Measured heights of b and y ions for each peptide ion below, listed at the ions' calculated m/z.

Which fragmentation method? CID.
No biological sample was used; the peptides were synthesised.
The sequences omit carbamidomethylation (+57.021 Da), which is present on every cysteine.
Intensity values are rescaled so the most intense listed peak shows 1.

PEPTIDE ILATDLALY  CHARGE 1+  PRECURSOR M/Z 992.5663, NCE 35
{295.165, 0.002} (y2)
{298.213, 0.013} (b3)
{366.202, 0.011} (y3)
{399.260, 0.006} (b4)
{479.286, 0.014} (y4)
{514.287, 0.089} (b5)
{594.313, 0.014} (y5)
{627.371, 0.155} (b6)
{695.361, 0.030} (y6)
{698.408, 0.848} (b7)
{766.398, 0.137} (y7)
{811.492, 1.000} (b8)
{879.482, 0.008} (y8)

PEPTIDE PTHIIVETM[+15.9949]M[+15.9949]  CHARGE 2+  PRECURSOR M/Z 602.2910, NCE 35
{199.108, 0.005} (b2)
{313.089, 0.111} (y2)
{331.205, 0.010} (b6 2+)
{336.167, 0.034} (b3)
{414.136, 0.294} (y3)
{446.250, 0.011} (b8 2+)
{449.251, 0.161} (b4)
{503.241, 0.017} (y8 2+)
{519.768, 0.080} (b9 2+)
{543.179, 0.470} (y4)
{562.335, 0.460} (b5)
{642.247, 0.359} (y5)
{661.403, 1.000} (b6)
{755.331, 0.111} (y6)
{790.446, 0.346} (b7)
{868.415, 0.019} (y7)
{891.493, 0.093} (b8)
{1005.474, 0.007} (y8)
{1038.529, 0.147} (b9)
{1106.522, 0.007} (y9)

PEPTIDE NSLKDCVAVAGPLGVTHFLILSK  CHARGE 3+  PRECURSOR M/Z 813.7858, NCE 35
{234.145, 0.014} (y2)
{287.202, 0.015} (y5 2+)
{315.166, 0.154} (b3)
{347.229, 0.214} (y3)
{409.197, 0.096} (b7 2+)
{429.266, 0.080} (y7 2+)
{443.261, 0.064} (b4)
{444.716, 0.068} (b8 2+)
{460.313, 0.265} (y4)
{494.250, 0.154} (b9 2+)
{529.324, 0.117} (y9 2+)
{529.769, 0.117} (b10 2+)
{557.835, 0.352} (y10 2+)
{558.279, 0.383} (b11 2+)
{558.288, 0.383} (b5)
{573.397, 0.209} (y5)
{614.377, 0.188} (y11 2+)
{662.903, 0.729} (y12 2+)
{663.348, 0.635} (b13 2+)
{691.414, 1.000} (y13 2+)
{691.858, 0.556} (b14 2+)
{718.319, 0.239} (b6)
{720.465, 0.285} (y6)
{726.932, 0.694} (y14 2+)
{741.393, 0.171} (b15 2+)
{776.466, 0.674} (y15 2+)
{817.387, 0.069} (b7)
{857.524, 0.375} (y7)
{860.446, 0.312} (b17 2+)
{861.519, 0.292} (y17 2+)
{888.424, 0.324} (b8)
{933.980, 0.204} (b18 2+)
{941.535, 0.449} (y18 2+)
{958.572, 0.494} (y8)
{987.493, 0.413} (b9)
{990.522, 0.365} (b19 2+)
{999.048, 0.495} (y19 2+)
{1047.064, 0.468} (b20 2+)
{1057.641, 0.438} (y9)
{1058.530, 0.564} (b10)
{1063.096, 0.371} (y20 2+)
{1103.606, 0.555} (b21 2+)
{1114.662, 0.806} (y10)
{1115.551, 0.882} (b11)
{1163.154, 0.048} (y22 2+)
{1212.604, 0.025} (b12)
{1227.746, 0.100} (y11)
{1324.799, 0.381} (y12)
{1325.688, 0.311} (b13)
{1381.820, 0.375} (y13)
{1382.710, 0.261} (b14)
{1452.857, 0.155} (y14)
{1481.778, 0.054} (b15)
{1551.926, 0.023} (y15)
{1582.826, 0.019} (b16)
{1622.963, 0.020} (y16)
{1882.062, 0.019} (y18)

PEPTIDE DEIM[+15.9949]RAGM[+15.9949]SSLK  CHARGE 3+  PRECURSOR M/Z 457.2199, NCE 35
{130.602, 0.009} (y2 2+)
{147.113, 0.037} (y1)
{174.118, 0.004} (y3 2+)
{217.634, 0.406} (y4 2+)
{245.077, 0.568} (b2)
{260.197, 0.014} (y2)
{291.152, 0.011} (y5 2+)
{319.663, 0.013} (y6 2+)
{331.152, 0.043} (b5 2+)
{347.229, 0.019} (y3)
{355.181, 0.023} (y7 2+)
{358.161, 0.118} (b3)
{366.671, 0.064} (b6 2+)
{395.182, 0.045} (b7 2+)
{433.232, 0.383} (y8 2+)
{434.261, 0.161} (y4)
{468.699, 0.027} (b8 2+)
{505.196, 0.056} (b4)
{506.749, 1.000} (y9 2+)
{512.215, 0.047} (b9 2+)
{555.731, 0.058} (b10 2+)
{581.296, 0.088} (y5)
{612.273, 0.051} (b11 2+)
{627.813, 0.057} (y11 2+)
{638.318, 0.163} (y6)
{661.297, 0.010} (b5)
{709.355, 0.037} (y7)
{732.334, 0.009} (b6)
{789.356, 0.006} (b7)
{865.456, 0.003} (y8)
{936.391, 0.001} (b8)
{1012.491, 0.001} (y9)
{1023.423, 0.001} (b9)
{1110.455, 0.001} (b10)
{1125.575, 0.001} (y10)

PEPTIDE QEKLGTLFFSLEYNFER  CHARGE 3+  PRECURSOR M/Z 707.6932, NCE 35
{226.119, 0.004} (y3 2+)
{250.147, 0.001} (b4 2+)
{258.108, 0.014} (b2)
{278.658, 0.001} (b5 2+)
{283.140, 0.002} (y4 2+)
{304.162, 0.075} (y2)
{329.182, 0.010} (b6 2+)
{364.672, 0.015} (y5 2+)
{385.724, 0.020} (b7 2+)
{386.203, 0.025} (b3)
{429.193, 0.017} (y6 2+)
{451.230, 0.210} (y3)
{459.258, 0.088} (b8 2+)
{485.735, 0.062} (y7 2+)
{499.287, 0.016} (b4)
{529.251, 0.082} (y8 2+)
{532.792, 0.108} (b9 2+)
{556.309, 0.014} (b5)
{565.273, 0.406} (y4)
{576.308, 0.197} (b10 2+)
{602.785, 0.243} (y9 2+)
{632.850, 0.237} (b11 2+)
{657.357, 0.035} (b6)
{676.320, 0.171} (y10 2+)
{697.372, 0.766} (b12 2+)
{728.336, 0.934} (y5)
{770.441, 0.170} (b7)
{778.903, 0.167} (b13 2+)
{783.385, 0.030} (y12 2+)
{811.896, 0.028} (y13 2+)
{835.925, 0.181} (b14 2+)
{857.379, 1.000} (y6)
{868.438, 0.021} (y14 2+)
{917.509, 0.123} (b8)
{970.463, 0.267} (y7)
{973.980, 0.188} (b16 2+)
{997.007, 0.020} (y16 2+)
{1057.495, 0.292} (y8)
{1064.578, 0.073} (b9)
{1151.609, 0.026} (b10)
{1204.563, 0.081} (y9)
{1264.694, 0.012} (b11)
{1351.632, 0.015} (y10)
{1393.736, 0.003} (b12)
{1464.716, 0.003} (y11)
{1556.800, 0.001} (b13)

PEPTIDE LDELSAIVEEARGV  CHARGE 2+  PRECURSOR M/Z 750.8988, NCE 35
{229.118, 0.022} (b2)
{331.209, 0.111} (y3)
{358.161, 0.085} (b3)
{380.203, 0.002} (y7 2+)
{402.246, 0.120} (y4)
{471.245, 0.078} (b4)
{472.264, 0.014} (y9 2+)
{531.289, 0.211} (y5)
{558.277, 0.048} (b5)
{572.322, 0.003} (y11 2+)
{629.314, 0.184} (b6)
{636.843, 0.036} (y12 2+)
{660.331, 0.403} (y6)
{663.849, 1.000} (b12 2+)
{692.359, 0.223} (b13 2+)
{694.357, 0.023} (y13 2+)
{742.398, 0.061} (b7)
{759.400, 0.576} (y7)
{841.467, 0.207} (b8)
{872.484, 0.340} (y8)
{943.521, 0.204} (y9)
{970.509, 0.114} (b9)
{1030.553, 0.253} (y10)
{1099.552, 0.086} (b10)
{1143.637, 0.042} (y11)
{1170.589, 0.100} (b11)
{1272.679, 0.015} (y12)
{1326.690, 0.032} (b12)
{1383.711, 0.006} (b13)
{1387.706, 0.003} (y13)

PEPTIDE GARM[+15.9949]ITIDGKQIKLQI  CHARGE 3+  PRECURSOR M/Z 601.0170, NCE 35
{251.173, 0.008} (y4 2+)
{260.160, 0.093} (y2)
{273.147, 0.015} (b5 2+)
{285.167, 0.040} (b3)
{323.671, 0.097} (b6 2+)
{373.245, 0.077} (y3)
{380.213, 0.053} (b7 2+)
{432.202, 0.036} (b4)
{435.792, 0.082} (y7 2+)
{437.726, 0.059} (b8 2+)
{464.303, 1.000} (y8 2+)
{466.237, 0.102} (b9 2+)
{501.340, 0.186} (y4)
{521.816, 0.210} (y9 2+)
{530.284, 0.168} (b10 2+)
{545.286, 0.318} (b5)
{578.358, 0.267} (y10 2+)
{594.314, 0.142} (b11 2+)
{614.424, 0.231} (y5)
{628.882, 0.145} (y11 2+)
{646.334, 0.196} (b6)
{650.856, 0.415} (b12 2+)
{685.424, 0.060} (y12 2+)
{714.903, 0.256} (b13 2+)
{742.482, 0.308} (y6)
{758.942, 0.143} (y13 2+)
{759.418, 0.277} (b7)
{771.445, 0.625} (b14 2+)
{870.577, 0.040} (y7)
{872.511, 0.078} (y15 2+)
{874.445, 0.814} (b8)
{927.599, 0.061} (y8)
{931.467, 0.104} (b9)
{1042.625, 0.063} (y9)
{1059.562, 0.084} (b10)
{1155.710, 0.007} (y10)
{1187.620, 0.007} (b11)
{1256.757, 0.003} (y11)
{1300.704, 0.010} (b12)

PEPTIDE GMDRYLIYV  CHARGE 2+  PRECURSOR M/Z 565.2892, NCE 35
{189.069, 0.039} (b2)
{281.150, 0.607} (y2)
{304.096, 0.011} (b3)
{312.134, 0.002} (b5 2+)
{368.676, 0.020} (b6 2+)
{394.234, 0.101} (y3)
{413.745, 0.010} (y6 2+)
{425.218, 0.012} (b7 2+)
{506.750, 0.930} (b8 2+)
{507.318, 0.345} (y4)
{623.261, 0.022} (b5)
{670.381, 0.011} (y5)
{736.345, 0.184} (b6)
{826.482, 0.008} (y6)
{849.429, 1.000} (b7)
{941.509, 0.009} (y7)
{1012.492, 0.116} (b8)

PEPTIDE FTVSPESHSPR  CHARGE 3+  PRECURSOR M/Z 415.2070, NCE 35
{175.119, 0.001} (y1)
{180.106, 0.001} (y3 2+)
{249.123, 0.156} (b2)
{272.172, 0.002} (y2)
{292.151, 0.027} (y5 2+)
{348.192, 0.004} (b3)
{356.672, 0.001} (y6 2+)
{359.204, 0.004} (y3)
{405.199, 0.088} (y7 2+)
{435.224, 0.005} (b4)
{443.209, 0.001} (b8 2+)
{448.715, 0.197} (y8 2+)
{486.725, 0.001} (b9 2+)
{496.263, 0.004} (y4)
{498.249, 1.000} (y9 2+)
{535.251, 0.002} (b10 2+)
{548.773, 0.134} (y10 2+)
{583.295, 0.003} (y5)
{661.319, 0.005} (b6)
{712.337, 0.001} (y6)
{748.351, 0.001} (b7)
{809.390, 0.003} (y7)
{896.422, 0.001} (y8)

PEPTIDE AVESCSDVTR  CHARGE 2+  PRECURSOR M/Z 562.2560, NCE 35
{171.113, 0.174} (b2)
{175.119, 0.064} (y1)
{276.167, 0.364} (y2)
{289.151, 0.001} (y5 2+)
{300.155, 0.152} (b3)
{369.166, 0.064} (y6 2+)
{375.235, 0.158} (y3)
{387.187, 0.093} (b4)
{412.682, 0.013} (y7 2+)
{477.203, 0.622} (y8 2+)
{490.262, 0.182} (y4)
{526.737, 0.101} (y9 2+)
{547.218, 0.146} (b5)
{577.294, 0.447} (y5)
{634.250, 0.040} (b6)
{737.325, 0.345} (y6)
{749.277, 0.063} (b7)
{824.357, 1.000} (y7)
{848.345, 0.183} (b8)
{949.393, 0.071} (b9)
{953.399, 0.992} (y8)
{1052.468, 0.001} (y9)

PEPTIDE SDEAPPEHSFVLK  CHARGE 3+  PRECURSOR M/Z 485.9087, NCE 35
{147.113, 0.012} (y1)
{203.066, 0.242} (b2)
{260.197, 0.087} (y2)
{332.109, 0.125} (b3)
{359.265, 0.014} (y3)
{365.716, 0.022} (y6 2+)
{403.146, 0.173} (b4)
{430.237, 0.008} (y7 2+)
{432.180, 0.017} (b8 2+)
{475.696, 0.038} (b9 2+)
{500.199, 0.016} (b5)
{506.334, 0.004} (y4)
{527.290, 1.000} (y9 2+)
{549.230, 0.012} (b10 2+)
{562.809, 0.771} (y10 2+)
{593.366, 0.028} (y5)
{597.251, 0.039} (b6)
{598.765, 0.017} (b11 2+)
{627.330, 0.811} (y11 2+)
{655.307, 0.017} (b12 2+)
{684.843, 0.130} (y12 2+)
{726.294, 0.005} (b7)
{730.425, 0.007} (y6)
{859.467, 0.001} (y7)
{956.520, 0.016} (y8)
{1053.573, 0.002} (y9)
{1196.522, 0.001} (b11)

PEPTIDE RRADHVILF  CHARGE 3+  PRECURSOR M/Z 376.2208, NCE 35
{157.108, 0.001} (b2 2+)
{166.086, 0.235} (y1)
{192.627, 0.001} (b3 2+)
{250.140, 0.004} (b4 2+)
{279.170, 0.222} (y2)
{313.210, 0.002} (b2)
{314.694, 0.001} (y5 2+)
{318.670, 0.010} (b5 2+)
{368.204, 0.038} (b6 2+)
{384.247, 0.001} (b3)
{392.254, 0.003} (y3)
{407.727, 0.001} (y7 2+)
{424.746, 0.884} (b7 2+)
{481.288, 1.000} (b8 2+)
{485.777, 0.001} (y8 2+)
{499.274, 0.020} (b4)
{628.382, 0.001} (y5)
{636.332, 0.001} (b5)